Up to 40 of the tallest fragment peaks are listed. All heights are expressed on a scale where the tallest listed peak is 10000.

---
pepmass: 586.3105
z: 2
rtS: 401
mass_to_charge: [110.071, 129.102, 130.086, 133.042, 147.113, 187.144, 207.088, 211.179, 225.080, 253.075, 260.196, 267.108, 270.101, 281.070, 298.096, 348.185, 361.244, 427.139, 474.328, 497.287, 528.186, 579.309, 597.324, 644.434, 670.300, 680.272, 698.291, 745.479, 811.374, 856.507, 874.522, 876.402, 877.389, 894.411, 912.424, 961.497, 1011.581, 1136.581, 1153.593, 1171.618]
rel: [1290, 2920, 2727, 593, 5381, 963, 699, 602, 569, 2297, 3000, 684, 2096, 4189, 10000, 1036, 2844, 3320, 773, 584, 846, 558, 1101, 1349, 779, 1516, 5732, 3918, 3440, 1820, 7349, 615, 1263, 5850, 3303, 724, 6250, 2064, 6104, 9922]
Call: C[Carbamidomethyl]HETGLLTIK
Confidence in the match: 0.99
PTMs: carbamidomethylation on C1
Molecular formula: C50H86N14O16S
Calculated monoisotopic mass: 1170.6067 Da
Share of listed intensity explained: 78%
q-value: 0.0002
Peak annotations: 298.096 = b2; 1171.618 = prec; 874.522 = y8; 1011.581 = y9; 894.411 = b8-H2O; 698.291 = b6; 147.113 = y1; 745.479 = y7; 811.374 = b7; 427.139 = b3; 912.424 = b8; 260.196 = y2; 129.102 = y1-H2O; 361.244 = y3; 130.086 = y1-NH3; 270.101 = a2; 856.507 = y8-H2O; 644.434 = y6; 110.071 = Imm-H; 528.186 = b4; 670.300 = a6; 474.328 = y4; 267.108 = int. HE; 133.042 = a1; 497.287 = y9-H2O^2

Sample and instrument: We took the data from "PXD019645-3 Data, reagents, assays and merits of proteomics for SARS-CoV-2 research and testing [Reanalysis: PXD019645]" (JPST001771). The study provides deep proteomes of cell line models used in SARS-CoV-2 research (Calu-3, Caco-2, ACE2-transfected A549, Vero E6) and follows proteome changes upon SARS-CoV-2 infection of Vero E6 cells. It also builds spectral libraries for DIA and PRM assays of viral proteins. The sample: material: cells. Protein digestion was performed with trypsin. Instrument | Orbitrap Fusion Lumos.